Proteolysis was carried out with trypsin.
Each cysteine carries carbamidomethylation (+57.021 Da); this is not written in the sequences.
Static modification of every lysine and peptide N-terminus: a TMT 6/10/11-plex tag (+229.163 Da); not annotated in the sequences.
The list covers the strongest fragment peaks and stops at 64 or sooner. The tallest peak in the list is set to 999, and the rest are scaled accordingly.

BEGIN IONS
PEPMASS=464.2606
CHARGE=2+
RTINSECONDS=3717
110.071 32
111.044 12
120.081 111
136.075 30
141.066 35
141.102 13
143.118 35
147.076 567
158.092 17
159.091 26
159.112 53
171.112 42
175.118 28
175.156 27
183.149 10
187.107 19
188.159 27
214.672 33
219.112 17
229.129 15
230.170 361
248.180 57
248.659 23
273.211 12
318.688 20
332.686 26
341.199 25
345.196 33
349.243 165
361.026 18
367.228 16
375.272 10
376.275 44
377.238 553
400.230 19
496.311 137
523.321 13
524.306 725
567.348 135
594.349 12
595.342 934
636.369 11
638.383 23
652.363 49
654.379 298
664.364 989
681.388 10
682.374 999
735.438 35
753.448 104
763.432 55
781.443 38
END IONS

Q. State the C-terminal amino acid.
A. Glycine, i.e. G.

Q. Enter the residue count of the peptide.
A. Its length is 7 residues.

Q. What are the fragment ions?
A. 682.37 = b4; 664.36 = b4-H2O; 595.34 = b3; 524.31 = b2; 147.08 = y2; 377.24 = b1; 230.17 = tag ion; 654.38 = a4; 349.24 = a1; 496.31 = a2; 567.35 = a3; 120.08 = Imm-F; 753.45 = a5; 763.43 = b5-H2O; 159.11 = int SV-CO; 171.11 = int VA; 781.44 = b5; 143.12 = int VA-CO; 187.11 = int SV; 219.11 = int FA

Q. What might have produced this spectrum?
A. FFASVAG [strong, 85%]